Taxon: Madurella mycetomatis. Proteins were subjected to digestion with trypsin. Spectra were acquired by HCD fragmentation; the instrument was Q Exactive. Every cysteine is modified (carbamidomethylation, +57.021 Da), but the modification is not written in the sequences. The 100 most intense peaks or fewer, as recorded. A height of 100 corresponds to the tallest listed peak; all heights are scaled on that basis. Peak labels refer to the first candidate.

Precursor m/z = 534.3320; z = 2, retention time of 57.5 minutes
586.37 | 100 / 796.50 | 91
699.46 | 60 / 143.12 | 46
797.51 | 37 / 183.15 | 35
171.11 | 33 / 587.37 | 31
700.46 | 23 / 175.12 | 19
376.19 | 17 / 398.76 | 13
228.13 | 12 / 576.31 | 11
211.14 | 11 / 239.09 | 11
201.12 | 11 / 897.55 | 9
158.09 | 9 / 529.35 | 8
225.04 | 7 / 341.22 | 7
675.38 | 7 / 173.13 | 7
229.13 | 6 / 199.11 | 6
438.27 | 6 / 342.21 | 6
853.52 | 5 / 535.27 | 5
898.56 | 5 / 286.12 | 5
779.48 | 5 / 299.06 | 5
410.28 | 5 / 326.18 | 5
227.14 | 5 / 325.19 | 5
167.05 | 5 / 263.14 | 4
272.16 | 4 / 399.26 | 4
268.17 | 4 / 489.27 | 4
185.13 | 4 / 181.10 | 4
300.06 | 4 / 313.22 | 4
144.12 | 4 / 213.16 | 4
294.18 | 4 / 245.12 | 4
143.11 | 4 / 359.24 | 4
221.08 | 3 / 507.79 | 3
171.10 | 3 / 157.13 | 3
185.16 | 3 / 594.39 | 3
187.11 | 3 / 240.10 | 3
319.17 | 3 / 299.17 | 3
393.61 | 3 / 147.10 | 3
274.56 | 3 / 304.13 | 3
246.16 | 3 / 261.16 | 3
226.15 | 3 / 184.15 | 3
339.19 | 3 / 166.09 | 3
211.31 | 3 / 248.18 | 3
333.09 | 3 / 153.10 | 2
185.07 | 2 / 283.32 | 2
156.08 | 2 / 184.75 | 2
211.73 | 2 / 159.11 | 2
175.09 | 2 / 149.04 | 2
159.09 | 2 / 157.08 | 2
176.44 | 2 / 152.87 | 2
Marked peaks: 143.12: a2, 144.12: a2 iso1, 153.10: b2-H2O, 157.13: int(LA-CO), 158.09: y1-NH3, 171.11: b2, 175.12: y1, 181.10: int(TP-H2O), 183.15: int(PL-CO), 184.15: int(PL-CO) iso1, 185.13: int(LA), 199.11: int(TP), 211.14: int(PL), 228.13: int(LGG), 229.13: y2-NH3, 246.16: y2, 268.17: int(PLG), 272.16: b3, 325.19: int(PLGG), 341.22: int(LGGL), 342.21: y3-NH3, 359.24: y3, 398.76: y8++, 399.26: y8++ iso1, 438.27: int(PLGGL), 529.35: y5, 586.37: y6, 587.37: y6 iso1, 699.46: y7, 700.46: y7 iso1, 779.48: y8-NH3, 796.50: y8, 797.51: y8 iso1, 897.55: y9, 898.56: y9 iso1
Likeliest peptide: GITPLGGLLAR (high, 99%)
PTMs: none; Chemical formula: C48H86N14O13; Calculated monoisotopic mass: 1066.6499 Da; Mass error: -0.4 ppm; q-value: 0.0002; Source protein: homocitrate synthase (MMYC01_204791, A0A175W3F7); Residues: 262-272; Species: Madurella mycetomatis; Observed mass: 1066.649 Da; Residues whose order the peaks leave open: G1-I2, G7-L8